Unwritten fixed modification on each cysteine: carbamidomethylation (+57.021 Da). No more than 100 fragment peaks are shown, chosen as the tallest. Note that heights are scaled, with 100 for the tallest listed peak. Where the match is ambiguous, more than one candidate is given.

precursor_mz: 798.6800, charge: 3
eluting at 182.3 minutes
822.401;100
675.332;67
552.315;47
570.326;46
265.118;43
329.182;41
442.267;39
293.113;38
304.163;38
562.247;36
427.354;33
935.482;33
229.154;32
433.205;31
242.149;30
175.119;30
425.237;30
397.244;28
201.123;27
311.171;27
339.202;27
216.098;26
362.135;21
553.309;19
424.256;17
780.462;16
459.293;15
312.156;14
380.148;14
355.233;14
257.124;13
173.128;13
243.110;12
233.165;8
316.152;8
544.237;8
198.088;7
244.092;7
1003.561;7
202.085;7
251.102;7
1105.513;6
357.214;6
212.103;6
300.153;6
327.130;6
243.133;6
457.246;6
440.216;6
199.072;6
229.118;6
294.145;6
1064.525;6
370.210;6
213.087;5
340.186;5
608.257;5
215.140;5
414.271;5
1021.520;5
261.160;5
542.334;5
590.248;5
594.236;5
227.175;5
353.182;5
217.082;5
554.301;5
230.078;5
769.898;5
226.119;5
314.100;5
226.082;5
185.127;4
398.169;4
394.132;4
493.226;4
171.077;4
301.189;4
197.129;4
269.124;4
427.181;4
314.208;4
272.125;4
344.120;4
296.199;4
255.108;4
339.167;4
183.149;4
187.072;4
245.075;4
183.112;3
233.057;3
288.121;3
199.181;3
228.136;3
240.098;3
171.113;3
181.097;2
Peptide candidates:
1) YESLDYDNSENQ(+0.98)LFLEEER (0.80)
2) YESLDYDN(+0.98)SENQLFLEEER (0.10)
3) YESLDYDNSEN(+0.98)QLFLEEER (0.10)
Same sequence; the site is what is uncertain.
Neutral mass: 2393.018 Da
Peaks accounted for (best match): 175.119 y1, 304.163 y2, 433.205 y3, 562.247 y4, 675.332 y5, 822.401 y6, 935.482 y7, 1064.525 y8, 293.113 b2, 380.148 b3, 493.226 b4, 608.257 b5, 544.237 y4-H2O, 362.135 b3-H2O, 590.248 b5-H2O, 265.118 a2, 316.152 internal SLD

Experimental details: The sample was sourced from Homo sapiens. Peptides were generated by digestion with trypsin. Spectra were acquired by HCD fragmentation.